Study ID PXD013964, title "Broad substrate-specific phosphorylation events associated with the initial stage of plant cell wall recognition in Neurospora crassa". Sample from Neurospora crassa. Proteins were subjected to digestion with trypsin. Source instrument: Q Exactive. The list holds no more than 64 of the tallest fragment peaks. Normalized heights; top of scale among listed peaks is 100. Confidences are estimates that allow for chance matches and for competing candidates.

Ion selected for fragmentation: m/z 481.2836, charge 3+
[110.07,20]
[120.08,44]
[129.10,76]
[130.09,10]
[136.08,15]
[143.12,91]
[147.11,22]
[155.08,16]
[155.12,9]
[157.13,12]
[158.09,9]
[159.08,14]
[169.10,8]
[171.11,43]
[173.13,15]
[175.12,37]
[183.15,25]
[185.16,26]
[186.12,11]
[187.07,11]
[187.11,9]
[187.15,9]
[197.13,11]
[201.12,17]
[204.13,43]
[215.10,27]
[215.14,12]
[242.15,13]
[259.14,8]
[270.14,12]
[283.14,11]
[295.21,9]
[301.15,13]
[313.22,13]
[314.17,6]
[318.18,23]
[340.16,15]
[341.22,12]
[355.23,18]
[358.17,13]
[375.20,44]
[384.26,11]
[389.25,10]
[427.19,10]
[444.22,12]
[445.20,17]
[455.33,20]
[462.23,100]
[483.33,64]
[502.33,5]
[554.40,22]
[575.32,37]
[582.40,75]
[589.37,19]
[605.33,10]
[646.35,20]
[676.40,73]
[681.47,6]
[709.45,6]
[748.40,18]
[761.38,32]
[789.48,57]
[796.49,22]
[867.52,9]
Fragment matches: 147.11 (y1), 204.13 (y2), 318.18 (y3), 375.20 (y4), 462.23 (y5), 575.32 (y6), 646.35 (y7), 761.38 (y8), 313.22 (b3), 384.26 (b4), 483.33 (b5), 582.40 (b6), 681.47 (b7), 796.49 (b8), 867.52 (b9), 129.10 (y1-H2O), 130.09 (y1-NH3), 186.12 (y2-H2O), 187.11 (y2-NH3), 301.15 (y3-NH3), 358.17 (y4-NH3), 444.22 (y5-H2O), 445.20 (y5-NH3), 295.21 (b3-H2O), 455.33 (a5), 554.40 (a6), 143.12 (int(AV-CO)), 159.08 (int(DA-CO)), 171.11 (int(AV)), 173.13 (int(LS-CO)), 187.07 (int(DA)), 201.12 (int(LS)), 215.10 (int(VD)), 242.15 (int(AAV)), 314.17 (int(VVD)), 341.22 (int(AAVV))
Potential peptides: {"KLAAVVVDALSGNGK": 0.99}
Mods: none
Molecular formula: C63H112N18O20
Error: -0.7 ppm
Share of listed intensity explained: 65%
Bond coverage: 12 of 14
Protein: 3-oxoacyl-(Acyl-carrier-protein) reductase (NCU04592, Q1K625)
Location: 237-251
Taxon: Neurospora crassa